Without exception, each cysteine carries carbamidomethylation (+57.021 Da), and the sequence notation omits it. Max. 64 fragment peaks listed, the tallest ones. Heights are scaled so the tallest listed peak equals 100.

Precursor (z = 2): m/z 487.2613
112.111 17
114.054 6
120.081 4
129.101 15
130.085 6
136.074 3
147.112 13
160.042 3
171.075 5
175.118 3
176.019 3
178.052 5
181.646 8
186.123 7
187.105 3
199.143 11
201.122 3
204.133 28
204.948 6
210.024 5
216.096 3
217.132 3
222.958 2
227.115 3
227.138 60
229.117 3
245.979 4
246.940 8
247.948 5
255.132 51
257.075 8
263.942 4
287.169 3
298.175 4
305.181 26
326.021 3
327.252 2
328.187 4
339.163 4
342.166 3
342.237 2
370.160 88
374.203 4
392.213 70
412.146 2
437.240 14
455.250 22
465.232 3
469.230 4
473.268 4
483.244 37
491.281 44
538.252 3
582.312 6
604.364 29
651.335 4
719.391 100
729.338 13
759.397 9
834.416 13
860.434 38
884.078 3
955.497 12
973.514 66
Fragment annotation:
147.112	y1
204.133	y2
305.181	y3
392.213	y4
491.281	y5
604.364	y6
719.391	y7
834.416	y8
255.132	b2
370.160	b3
483.244	b4
582.312	b5
129.101	y1-H2O
130.085	y1-NH3
186.123	y2-H2O
187.105	y2-NH3
287.169	y3-H2O
374.203	y4-H2O
473.268	y5-H2O
465.232	b4-H2O
651.335	b6-H2O
112.111	a1
227.138	a2
342.166	a3
455.250	a4
973.514	precursor
201.122	internal DL-CO
229.117	internal DL
328.187	internal DLV
Shortlist:
1. (+26)-LDDLVSTGK - 0.90
Monoisotopic mass: 972.5128 Da
Error: -4.9 ppm
Bond coverage: 8 of 8
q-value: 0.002
From protein: ATP-dependent RNA helicase DDX1 (DDX1, Q92499)
Measured neutral mass: 972.508 Da
Order taken from the database: none

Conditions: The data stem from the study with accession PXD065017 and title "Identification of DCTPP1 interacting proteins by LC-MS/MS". The sample was taken from Homo sapiens. Sample conditions: strain: HTR-8/SVneo; material: cell lysate; treatment: anti-HA immunoprecipitation; extract: anti-HA immunoprecipitate, in-gel tryptic digest. Enzyme: trypsin. Which instrument? Orbitrap Eclipse. Where isotope peaks gave a fragment's charge, it was converted to its singly charged m/z.